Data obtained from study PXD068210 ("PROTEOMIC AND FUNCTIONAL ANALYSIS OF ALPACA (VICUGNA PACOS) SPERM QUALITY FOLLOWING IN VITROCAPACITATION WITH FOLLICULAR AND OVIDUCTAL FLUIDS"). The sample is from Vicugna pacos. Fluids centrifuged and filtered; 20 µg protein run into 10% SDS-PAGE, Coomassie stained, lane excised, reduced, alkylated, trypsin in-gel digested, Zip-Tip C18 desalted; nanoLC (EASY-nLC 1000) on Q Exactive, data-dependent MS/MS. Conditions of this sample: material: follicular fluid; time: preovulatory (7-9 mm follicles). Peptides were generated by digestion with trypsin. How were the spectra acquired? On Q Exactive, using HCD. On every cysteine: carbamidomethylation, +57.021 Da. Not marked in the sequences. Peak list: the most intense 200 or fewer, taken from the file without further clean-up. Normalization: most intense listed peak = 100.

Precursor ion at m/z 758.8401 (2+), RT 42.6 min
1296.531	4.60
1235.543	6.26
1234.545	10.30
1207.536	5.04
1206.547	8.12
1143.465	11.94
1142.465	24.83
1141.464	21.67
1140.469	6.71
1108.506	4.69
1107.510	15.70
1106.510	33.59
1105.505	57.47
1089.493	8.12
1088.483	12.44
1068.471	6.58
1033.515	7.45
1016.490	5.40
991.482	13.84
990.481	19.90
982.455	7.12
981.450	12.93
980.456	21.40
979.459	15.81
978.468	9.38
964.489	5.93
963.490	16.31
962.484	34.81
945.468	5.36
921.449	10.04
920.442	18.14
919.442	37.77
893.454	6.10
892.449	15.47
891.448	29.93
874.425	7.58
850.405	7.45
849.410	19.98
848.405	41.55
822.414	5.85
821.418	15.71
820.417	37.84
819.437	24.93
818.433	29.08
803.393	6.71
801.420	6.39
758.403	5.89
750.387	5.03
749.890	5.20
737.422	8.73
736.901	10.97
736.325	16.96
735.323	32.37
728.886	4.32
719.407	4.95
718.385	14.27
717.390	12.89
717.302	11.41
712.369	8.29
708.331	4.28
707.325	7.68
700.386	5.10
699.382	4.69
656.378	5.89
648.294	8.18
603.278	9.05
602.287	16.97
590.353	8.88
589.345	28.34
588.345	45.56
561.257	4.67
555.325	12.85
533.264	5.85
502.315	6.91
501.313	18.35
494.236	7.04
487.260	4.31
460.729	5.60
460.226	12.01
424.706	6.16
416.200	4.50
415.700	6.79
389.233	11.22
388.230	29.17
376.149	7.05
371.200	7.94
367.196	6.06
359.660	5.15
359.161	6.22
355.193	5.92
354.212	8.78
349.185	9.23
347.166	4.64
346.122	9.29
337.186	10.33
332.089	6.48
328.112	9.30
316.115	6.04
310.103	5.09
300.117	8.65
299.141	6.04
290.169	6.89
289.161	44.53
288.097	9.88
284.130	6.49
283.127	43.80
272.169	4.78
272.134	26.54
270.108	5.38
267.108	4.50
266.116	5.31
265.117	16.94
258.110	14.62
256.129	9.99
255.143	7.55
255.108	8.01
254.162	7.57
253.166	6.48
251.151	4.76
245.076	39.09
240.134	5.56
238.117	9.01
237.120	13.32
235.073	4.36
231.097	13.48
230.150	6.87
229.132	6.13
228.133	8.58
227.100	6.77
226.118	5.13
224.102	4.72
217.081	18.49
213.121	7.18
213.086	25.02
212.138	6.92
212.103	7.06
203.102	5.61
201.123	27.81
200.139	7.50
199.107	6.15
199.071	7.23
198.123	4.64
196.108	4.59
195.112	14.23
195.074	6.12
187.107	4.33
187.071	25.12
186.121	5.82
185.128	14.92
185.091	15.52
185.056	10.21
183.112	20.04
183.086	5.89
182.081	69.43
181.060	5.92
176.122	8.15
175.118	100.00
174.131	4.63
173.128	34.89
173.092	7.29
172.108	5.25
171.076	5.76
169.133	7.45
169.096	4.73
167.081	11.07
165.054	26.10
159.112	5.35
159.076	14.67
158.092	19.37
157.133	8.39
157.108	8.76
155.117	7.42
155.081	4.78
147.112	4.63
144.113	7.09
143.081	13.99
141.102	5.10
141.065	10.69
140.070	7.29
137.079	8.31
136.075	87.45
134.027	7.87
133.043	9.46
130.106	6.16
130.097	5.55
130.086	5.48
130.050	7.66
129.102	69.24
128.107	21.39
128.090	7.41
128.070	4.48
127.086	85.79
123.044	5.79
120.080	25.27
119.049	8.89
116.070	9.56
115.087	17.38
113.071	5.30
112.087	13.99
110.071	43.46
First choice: RPCFSSLAADETY
Confidence: 99%
Molecular formula: C65H97N17O23S
Calculated monoisotopic mass: 1515.6664 Da
Error: -0.5 ppm
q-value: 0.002
Protein: Albumin (ALB, A0A6I9IHM8)
Organism: Vicugna pacos
Specificity: one end was not made by the enzyme
Order taken from the database: R1-P2, C3-F4
Explained peaks:
y1 +Y	182.081
y2 +T	283.127
b2 +RP	254.162
b4 +CF	561.257
b5 +S	648.294
b6 +S	735.323
b7 +L	848.405
b7^2	424.706
b8 +A	919.442
b8^2	460.226
b9 +A	990.481
b10 +D	1105.505
b11 +E	1234.545
y2-18	265.117
b6-18^2	359.161
b7-18^2	415.700
b10-17	1088.483
a4	533.264
a6	707.325
a8	891.448
a9	962.484
a11	1206.547
int. ADE	316.115
int. DET-18	328.112
int. DET	346.122
imm. R-17	112.087
imm. F	120.080
imm. C(cam)	133.043
imm. Y	136.075
imm. Y 13C	137.079
y1 13C	183.086
y2 13C	284.130
b6-18^2 13C	359.660
b7-18^2 13C	416.200
b8^2 13C	460.729
a6 13C	708.331
b6 13C	736.325
b7 13C	849.410
a8 13C	892.449
a8 13C2	893.454
b8 13C	920.442
b8 13C2	921.449
a9 13C	963.490
a9 13C2	964.489
b9 13C	991.482
b10-17 13C	1089.493
b10 13C	1106.510
b10 13C2	1107.510
b10 13C3	1108.506
b11 13C	1235.543